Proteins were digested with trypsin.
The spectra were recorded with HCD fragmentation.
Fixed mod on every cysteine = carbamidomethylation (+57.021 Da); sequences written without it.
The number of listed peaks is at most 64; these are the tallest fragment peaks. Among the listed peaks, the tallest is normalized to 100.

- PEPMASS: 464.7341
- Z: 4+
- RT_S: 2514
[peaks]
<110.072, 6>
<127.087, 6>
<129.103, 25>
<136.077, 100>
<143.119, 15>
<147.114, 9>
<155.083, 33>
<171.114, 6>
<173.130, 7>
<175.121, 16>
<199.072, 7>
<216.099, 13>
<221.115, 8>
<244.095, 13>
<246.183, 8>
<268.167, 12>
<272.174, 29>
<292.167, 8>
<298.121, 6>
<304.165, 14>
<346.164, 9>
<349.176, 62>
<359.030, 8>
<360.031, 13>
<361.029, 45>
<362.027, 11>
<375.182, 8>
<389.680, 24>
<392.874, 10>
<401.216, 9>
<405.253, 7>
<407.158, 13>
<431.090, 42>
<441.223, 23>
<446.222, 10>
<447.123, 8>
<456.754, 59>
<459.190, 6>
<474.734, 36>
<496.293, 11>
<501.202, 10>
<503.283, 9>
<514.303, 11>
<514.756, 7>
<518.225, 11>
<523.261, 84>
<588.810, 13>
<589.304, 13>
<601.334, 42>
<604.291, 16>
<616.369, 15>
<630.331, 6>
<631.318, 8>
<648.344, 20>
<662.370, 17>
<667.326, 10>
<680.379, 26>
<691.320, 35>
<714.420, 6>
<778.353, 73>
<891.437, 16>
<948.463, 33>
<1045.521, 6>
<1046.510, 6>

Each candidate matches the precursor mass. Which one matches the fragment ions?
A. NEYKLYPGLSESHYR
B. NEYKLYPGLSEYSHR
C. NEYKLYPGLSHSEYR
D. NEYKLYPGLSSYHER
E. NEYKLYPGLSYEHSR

D

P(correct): 99%
Peak annotations: 110.072 [H immonium]; 127.087 [int PG-CO]; 136.077 [Y immonium]; 143.119 [int GL-CO]; 155.083 [int PG]; 171.114 [int GL]; 175.121 [y1+]; 216.099 [a2+]; 221.115 [y3++]; 244.095 [b2+]; 268.167 [int PGL]; 292.167 [int YK]; 304.165 [y2+]; 346.164 [y5++]; 349.176 [y9+++]; 389.680 [y6++]; 405.253 [int YKL]; 407.158 [b3+]; 441.223 [y3+]; 446.222 [y7++]; 474.734 [y8++]; 518.225 [b4-NH3+]; 523.261 [y9++]; 604.291 [y4+]; 630.331 [b5-H2O+]; 631.318 [b5-NH3+]; 648.344 [b5+]; 691.320 [y5+]; 778.353 [y6+]; 891.437 [y7+]; 948.463 [y8+]; 1045.521 [y9+]